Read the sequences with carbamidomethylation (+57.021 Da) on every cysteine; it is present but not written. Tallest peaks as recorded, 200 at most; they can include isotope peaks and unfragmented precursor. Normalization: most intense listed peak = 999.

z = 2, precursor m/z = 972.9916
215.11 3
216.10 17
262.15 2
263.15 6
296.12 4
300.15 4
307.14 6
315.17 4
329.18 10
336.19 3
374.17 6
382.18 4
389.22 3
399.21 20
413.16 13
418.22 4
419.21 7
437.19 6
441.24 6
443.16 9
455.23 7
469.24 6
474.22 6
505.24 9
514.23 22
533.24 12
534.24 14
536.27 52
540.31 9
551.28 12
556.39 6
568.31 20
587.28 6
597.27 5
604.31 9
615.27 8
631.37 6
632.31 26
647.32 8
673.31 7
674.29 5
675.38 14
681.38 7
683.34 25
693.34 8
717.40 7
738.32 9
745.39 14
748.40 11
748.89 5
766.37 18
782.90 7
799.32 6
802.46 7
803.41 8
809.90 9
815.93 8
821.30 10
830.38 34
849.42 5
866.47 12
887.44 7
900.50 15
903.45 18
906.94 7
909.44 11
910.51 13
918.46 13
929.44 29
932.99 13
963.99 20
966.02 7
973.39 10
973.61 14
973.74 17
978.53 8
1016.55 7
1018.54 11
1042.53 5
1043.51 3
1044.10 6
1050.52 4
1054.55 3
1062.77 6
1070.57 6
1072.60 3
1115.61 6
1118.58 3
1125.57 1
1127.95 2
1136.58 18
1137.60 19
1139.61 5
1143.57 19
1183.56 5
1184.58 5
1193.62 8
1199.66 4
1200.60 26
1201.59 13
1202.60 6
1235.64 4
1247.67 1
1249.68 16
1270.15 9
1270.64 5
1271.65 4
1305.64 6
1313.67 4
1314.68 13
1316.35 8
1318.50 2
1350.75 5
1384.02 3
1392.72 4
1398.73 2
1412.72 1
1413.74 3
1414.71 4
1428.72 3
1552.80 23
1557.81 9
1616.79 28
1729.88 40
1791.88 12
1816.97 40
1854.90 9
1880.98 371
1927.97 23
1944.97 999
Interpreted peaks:
y(2)	262.15
y(3)	399.21
y(4)	536.27
y(5)	683.34
y(6)	830.38
y(7)	929.44
y(8)	1042.53
y(9)	1143.57
y(10)	1200.60
y(11)	1313.67
y(14)	1616.79
y(15)	1729.88
b(2)	216.10
b(3)	329.18
b(5)	533.24
b(6)	632.31
b(7)	745.39
b(9)	903.45
b(10)	1016.55
b(11)	1115.61
y(3)-NH3	382.18
y(6)-CH4SO	766.37
y(8)-CH4SO	978.53
y(9)-H2O	1125.57
y(10)-NH3	1183.56
y(11)-CH4SO	1249.68
y(14)-CH4SO	1552.80
b(5)-CH4SO	469.24
b(6)-CH4SO	568.31
b(6)-NH3	615.27
a(5)	505.24
a(6)	604.31
a(7)	717.40
p-H2O++	963.99
p	1944.97
Interpretation: TNLGM[+15.9949]VLGTLVM[+15.9949]FHHSR
Est. probability: 99%
Modified residues: oxidation on M5 and oxidation on M12 | Theoretical neutral mass: 1943.9710 Da | Share of listed intensity explained: 58% | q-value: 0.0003 | Organism: Mus musculus | Observed mass: 1943.969 Da

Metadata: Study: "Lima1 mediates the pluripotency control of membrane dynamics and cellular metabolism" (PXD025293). Species: Mus musculus. Experimental condition: treatment: proximity-dependent biotinylation of Lima1 interactors; extract: anti-biotin antibody enrichment of biotinylated peptides. The sample was digested using trypsin. Acquisition instrument: timsTOF Pro. Peaks come from MaxQuant's processed lists, in which most multiply charged fragments are given as 1+.